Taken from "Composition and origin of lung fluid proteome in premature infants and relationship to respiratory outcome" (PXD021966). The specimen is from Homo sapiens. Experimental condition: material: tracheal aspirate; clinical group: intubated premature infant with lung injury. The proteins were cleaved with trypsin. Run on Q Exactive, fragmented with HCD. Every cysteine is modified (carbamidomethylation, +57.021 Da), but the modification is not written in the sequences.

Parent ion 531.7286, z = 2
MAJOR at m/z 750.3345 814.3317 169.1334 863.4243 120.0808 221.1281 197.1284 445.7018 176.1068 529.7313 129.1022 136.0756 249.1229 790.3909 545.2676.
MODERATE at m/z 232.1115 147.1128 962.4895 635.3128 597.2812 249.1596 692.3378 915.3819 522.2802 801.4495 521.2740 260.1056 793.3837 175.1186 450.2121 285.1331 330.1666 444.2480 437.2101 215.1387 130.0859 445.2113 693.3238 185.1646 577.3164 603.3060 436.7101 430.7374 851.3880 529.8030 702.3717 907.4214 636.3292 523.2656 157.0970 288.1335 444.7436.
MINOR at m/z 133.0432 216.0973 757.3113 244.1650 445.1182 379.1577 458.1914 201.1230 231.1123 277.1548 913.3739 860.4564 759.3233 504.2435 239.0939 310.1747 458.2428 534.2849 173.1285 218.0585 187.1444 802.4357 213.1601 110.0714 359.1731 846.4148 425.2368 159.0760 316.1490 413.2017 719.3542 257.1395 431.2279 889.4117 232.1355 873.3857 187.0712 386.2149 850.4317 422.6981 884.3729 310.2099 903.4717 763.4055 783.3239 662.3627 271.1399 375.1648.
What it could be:
#1 FTGCFQM(ox)R | 99%
Precursor error: +0.4 ppm
Intensity explained: 29%
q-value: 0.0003
Protein's organism: Homo sapiens
Measured neutral mass: 1061.443 Da
Stretches of unproven order: Q6-M7
Marked peaks:
ion	m/z
imm. F	120.0808
imm. C(cam)	133.0432
y1	175.1186
a2	221.1281
b2-H2O	231.1123
b2	249.1229
b3-H2O	288.1335
y5 2+	379.1577
y3-CH4SO	386.2149
y3	450.2121
y7 2+	458.1914
y4	597.2812
y6-CH4SO	750.3345
y5	757.3113
y6	814.3317
y7	915.3819
Apparently also in the isolation window: CVVVGDGAVGK [z=2] - y1 147.1128, b2 260.1056, b3 359.1731, b4 458.2428, y7 603.3060, y8 702.3717, y9 801.4495